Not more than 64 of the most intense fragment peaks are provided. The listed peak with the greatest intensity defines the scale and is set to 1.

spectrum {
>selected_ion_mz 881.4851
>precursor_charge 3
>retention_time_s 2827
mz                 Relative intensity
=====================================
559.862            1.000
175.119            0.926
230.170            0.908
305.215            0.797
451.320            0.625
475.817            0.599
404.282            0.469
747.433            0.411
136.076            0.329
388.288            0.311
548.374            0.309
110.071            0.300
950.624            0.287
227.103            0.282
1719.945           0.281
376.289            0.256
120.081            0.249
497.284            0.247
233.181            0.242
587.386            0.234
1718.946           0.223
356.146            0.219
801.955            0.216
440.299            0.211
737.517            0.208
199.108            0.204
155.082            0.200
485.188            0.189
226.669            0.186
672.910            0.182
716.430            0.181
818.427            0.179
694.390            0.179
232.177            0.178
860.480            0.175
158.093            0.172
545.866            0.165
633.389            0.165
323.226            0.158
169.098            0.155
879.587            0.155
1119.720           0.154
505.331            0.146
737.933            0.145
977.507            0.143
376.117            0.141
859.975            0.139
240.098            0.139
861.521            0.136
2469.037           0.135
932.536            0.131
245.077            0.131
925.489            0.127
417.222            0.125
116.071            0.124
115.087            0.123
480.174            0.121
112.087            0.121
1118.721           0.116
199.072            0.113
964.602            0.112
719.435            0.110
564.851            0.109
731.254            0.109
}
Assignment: [TMTpro]-VTQNLPM[Oxidation]K[TMTpro]EGCTEVSLLR
Chance of being right: 90%
Could also be: none close
Chemical formula: C101[13C]14H198N26[15N]4O35S2
Calculated mass: 2641.4428 Da
Matched intensity: 29%
Bond coverage: 8 of 17
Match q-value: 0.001
Precursor neutral mass: 2641.433 Da
Fragment assignments: y(1) at 175.119; y(5) at 587.386; y(6) at 716.430; y(9) at 977.507; b(1) at 404.282; b(2) at 505.331; b(3) at 633.389; b(4) at 747.433; y(1)-NH3 at 158.093; y(13)-CH4SO at 1718.946; a(1) at 376.289; a(4) at 719.435; immonium R-NH3 at 112.087; intact tag at 305.215; y(13)-CH4SO M+1 at 1719.945

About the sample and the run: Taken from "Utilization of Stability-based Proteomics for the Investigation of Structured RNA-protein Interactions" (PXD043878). The origin of the sample is Homo sapiens. Conditions of this sample: strain: LNCaP; material: nuclear lysate. Protein digestion was performed with trypsin. Fragment spectra were generated by HCD and measured on Orbitrap Exploris 480.